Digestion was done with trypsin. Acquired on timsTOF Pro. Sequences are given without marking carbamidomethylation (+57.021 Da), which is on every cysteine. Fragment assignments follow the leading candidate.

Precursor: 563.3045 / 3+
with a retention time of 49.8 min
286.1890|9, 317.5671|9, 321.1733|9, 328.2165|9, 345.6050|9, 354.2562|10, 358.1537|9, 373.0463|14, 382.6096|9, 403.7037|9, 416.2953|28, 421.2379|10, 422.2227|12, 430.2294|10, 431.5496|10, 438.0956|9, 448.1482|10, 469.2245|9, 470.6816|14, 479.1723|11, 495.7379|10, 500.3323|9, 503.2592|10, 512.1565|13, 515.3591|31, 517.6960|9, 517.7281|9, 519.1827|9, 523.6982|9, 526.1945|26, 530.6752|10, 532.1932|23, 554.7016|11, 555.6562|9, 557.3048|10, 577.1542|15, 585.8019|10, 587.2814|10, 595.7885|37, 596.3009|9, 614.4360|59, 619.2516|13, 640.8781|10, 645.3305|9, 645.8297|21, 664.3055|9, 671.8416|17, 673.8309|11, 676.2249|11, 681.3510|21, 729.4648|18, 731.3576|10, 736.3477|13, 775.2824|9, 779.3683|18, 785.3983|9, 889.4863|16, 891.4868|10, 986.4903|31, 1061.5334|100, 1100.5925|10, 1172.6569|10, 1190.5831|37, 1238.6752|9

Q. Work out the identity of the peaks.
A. 1061.53 is y9, 614.44 is y5, 1190.58 is y10, 595.79 is y10++, 515.36 is y4, 986.49 is y8-H2O, 416.30 is y3, 729.46 is y6, 671.84 is y12-H2O++, 889.49 is y7, 587.28 is y10-NH3++, 557.30 is precursor-H2O+++, 731.36 is y13++, 645.33 is y11++, 328.22 is b3, 286.19 is y2-NH3

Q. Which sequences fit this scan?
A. ILTAVEGDCDVVLKR
Match probability: 99%
Alternatives: none

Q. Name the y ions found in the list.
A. y3, y4, y5, y6, y7, y9, y10, y11 and y13.

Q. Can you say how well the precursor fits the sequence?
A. That is an error of -3.4 ppm, since the calculated m/z is 563.3064.

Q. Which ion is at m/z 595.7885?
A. The peak at m/z 595.7885 is y10++: the last 10 residues (EGDCDVVLKR), charge 2+.